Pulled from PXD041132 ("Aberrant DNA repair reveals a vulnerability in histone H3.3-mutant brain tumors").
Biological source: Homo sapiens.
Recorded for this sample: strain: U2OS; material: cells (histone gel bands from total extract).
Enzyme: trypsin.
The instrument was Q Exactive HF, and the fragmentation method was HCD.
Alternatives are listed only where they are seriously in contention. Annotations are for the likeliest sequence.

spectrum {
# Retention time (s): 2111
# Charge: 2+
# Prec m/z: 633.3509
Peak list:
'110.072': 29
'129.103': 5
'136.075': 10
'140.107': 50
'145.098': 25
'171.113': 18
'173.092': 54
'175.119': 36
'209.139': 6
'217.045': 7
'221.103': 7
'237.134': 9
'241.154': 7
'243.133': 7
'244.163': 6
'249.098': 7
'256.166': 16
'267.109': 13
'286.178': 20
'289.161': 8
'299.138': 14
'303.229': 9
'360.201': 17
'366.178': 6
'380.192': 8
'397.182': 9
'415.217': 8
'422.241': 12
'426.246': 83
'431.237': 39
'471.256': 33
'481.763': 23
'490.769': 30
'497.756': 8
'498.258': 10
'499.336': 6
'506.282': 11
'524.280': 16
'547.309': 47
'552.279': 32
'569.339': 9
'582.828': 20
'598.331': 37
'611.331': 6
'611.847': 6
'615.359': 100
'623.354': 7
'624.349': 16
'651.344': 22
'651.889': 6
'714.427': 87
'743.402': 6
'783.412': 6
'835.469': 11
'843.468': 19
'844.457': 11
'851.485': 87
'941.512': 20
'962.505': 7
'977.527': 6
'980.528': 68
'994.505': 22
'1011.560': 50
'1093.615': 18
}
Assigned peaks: [(175.119, "y(1)+"), (289.161, "y(2)+"), (360.201, "y(3)+"), (431.237, "y(4)+"), (615.359, "y(5)+"), (714.427, "y(6)+"), (851.485, "y(7)+"), (426.246, "y(7)++"), (980.528, "y(8)+"), (490.769, "y(8)++"), (1093.615, "y(9)+"), (547.309, "y(9)++"), (582.828, "y(10)++"), (173.092, "b(2)+"), (286.178, "b(3)+"), (415.217, "b(4)+"), (552.279, "b(5)+"), (651.344, "b(6)+"), (835.469, "b(7)+"), (598.331, "y(5)-NH3+"), (481.763, "y(8)-H2O++"), (145.098, "a(2)+"), (524.280, "a(5)+"), (623.354, "a(6)+"), (624.349, "precursor-H2O++"), (209.139, "HV-CO internal"), (237.134, "HV internal"), (243.133, "IE internal"), (249.098, "EH-H2O internal"), (256.166, "K[Propionyl]A internal"), (267.109, "EH internal"), (366.178, "EHV internal"), (380.192, "IEH internal"), (110.072, "Imm-H")]
Interpretation: TAIEHVK[Propionyl]AANR
Confidence: 90%
Not ruled out: -
Modified residues: propionylation on K7 | Formula: C54H92N18O17 | Matched intensity: 72% | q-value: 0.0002 | Protein match: Nucleotidyltransferase MB21D2 (MB21D2, Q8IYB1) | Location: 413-423 | Species: Homo sapiens